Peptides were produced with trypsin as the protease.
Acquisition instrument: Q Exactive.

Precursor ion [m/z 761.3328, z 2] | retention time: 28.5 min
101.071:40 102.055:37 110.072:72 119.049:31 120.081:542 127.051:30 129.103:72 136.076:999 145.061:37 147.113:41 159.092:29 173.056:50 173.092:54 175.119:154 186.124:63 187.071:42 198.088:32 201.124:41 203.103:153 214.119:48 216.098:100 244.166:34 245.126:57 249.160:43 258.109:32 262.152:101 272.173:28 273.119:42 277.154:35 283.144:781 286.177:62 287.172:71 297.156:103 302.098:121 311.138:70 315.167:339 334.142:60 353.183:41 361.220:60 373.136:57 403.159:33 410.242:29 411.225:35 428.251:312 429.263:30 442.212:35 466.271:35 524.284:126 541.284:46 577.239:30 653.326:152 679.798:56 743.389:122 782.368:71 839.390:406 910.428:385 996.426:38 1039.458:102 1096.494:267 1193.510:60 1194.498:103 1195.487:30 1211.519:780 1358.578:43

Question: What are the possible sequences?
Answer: YFN(deam)GEAGEEYVSR
Probability: 99%

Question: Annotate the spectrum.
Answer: 175.119 is y1, 262.152 is y2, 361.220 is y3, 524.284 is y4, 653.326 is y5, 782.368 is y6, 839.390 is y7, 910.428 is y8, 1096.494 is y10, 1211.519 is y11, 1358.578 is y12, 679.798 is y12²⁺, 311.138 is b2, 245.126 is y2-NH3, 1193.510 is y11-H2O, 1194.498 is y11-NH3, 283.144 is a2, 145.061 is internal N(deam)G-CO, 173.056 is internal N(deam)G, 187.071 is internal GE, 258.109 is internal GEA, 302.098 is internal N(deam)GE, 373.136 is internal N(deam)GEA, 102.055 is immonium E, 120.081 is immonium F, 136.076 is immonium Y